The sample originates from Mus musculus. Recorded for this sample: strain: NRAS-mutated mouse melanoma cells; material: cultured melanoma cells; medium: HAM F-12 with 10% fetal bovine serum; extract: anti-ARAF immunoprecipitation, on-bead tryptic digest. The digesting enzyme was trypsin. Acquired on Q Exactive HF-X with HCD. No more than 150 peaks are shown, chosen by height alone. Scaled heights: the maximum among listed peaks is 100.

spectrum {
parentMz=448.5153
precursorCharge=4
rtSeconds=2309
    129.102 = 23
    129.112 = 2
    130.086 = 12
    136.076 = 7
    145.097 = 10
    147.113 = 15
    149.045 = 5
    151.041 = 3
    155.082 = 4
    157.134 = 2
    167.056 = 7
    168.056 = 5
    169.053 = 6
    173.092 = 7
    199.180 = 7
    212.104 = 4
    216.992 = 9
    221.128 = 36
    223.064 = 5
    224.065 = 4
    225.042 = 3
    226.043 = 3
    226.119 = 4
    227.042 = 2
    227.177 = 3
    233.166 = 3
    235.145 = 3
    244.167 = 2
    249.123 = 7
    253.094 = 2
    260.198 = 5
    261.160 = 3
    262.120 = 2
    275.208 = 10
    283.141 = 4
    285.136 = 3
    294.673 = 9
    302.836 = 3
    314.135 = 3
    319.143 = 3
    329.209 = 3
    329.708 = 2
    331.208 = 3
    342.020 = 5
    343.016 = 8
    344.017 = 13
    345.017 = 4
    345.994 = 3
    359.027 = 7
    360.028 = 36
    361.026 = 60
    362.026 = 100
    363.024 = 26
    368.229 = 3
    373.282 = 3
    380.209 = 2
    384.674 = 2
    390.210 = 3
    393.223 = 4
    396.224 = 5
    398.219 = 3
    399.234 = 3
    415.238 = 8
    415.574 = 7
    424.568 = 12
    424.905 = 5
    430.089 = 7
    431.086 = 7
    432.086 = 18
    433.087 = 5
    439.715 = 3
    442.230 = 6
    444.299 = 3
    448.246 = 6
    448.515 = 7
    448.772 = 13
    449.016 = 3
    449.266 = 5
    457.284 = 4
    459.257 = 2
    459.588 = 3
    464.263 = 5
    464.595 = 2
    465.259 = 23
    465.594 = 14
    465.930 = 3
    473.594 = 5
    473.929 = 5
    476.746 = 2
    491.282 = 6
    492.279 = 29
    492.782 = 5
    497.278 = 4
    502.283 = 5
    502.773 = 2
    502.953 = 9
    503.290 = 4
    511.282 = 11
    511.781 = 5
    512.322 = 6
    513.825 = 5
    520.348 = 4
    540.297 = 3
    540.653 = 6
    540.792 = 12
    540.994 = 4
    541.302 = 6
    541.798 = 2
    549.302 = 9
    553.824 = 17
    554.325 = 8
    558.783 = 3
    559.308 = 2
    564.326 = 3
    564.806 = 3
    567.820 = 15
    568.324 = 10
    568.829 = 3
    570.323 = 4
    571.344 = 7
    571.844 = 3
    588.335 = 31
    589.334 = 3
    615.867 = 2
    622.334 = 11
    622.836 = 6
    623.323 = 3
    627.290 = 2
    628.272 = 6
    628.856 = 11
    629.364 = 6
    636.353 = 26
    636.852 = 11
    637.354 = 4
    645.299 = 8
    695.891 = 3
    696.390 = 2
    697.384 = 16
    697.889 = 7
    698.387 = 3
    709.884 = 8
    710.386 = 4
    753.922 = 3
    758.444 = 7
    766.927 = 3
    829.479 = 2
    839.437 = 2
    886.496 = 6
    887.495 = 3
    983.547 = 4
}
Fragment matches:
mz,ion
147.113,y1+ +K
260.198,y2+ +I
373.282,y3+ +I
520.348,y4+ +F
329.209,y5++ +H
512.322,b4+
399.234,b6++ +ER
511.282,b8++ +HS
567.820,b9++ +I
636.353,b10++ +H
424.568,b10+++
709.884,b11++ +F
473.594,b11+++
129.102,y1-H2O+
130.086,y1-NH3+
695.891,y11-H2O++
459.257,b7-NH3++
502.283,b8-H2O++
502.773,b8-NH3++
559.308,b9-NH3++
129.112,a1+
448.515,precursor++++
329.708,y5++ iso1
424.905,b10+++ iso1
473.929,b11+++ iso1
511.781,b8++ iso1
568.324,b9++ iso1
568.829,b9++ iso2
636.852,b10++ iso1
637.354,b10++ iso2
696.390,y11-H2O++ iso1
710.386,b11++ iso1
Shortlist:
* RILEERHSIHFIIK (confidence 90%)
Mods: none; Molecular formula: C82H135N25O20; Theoretical neutral mass: 1790.0315 Da; Error: +0.3 ppm; Backbone bonds with an ion: 8 of 13; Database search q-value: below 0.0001; Order taken from the database: R1-E4, E5-R6, H7-S8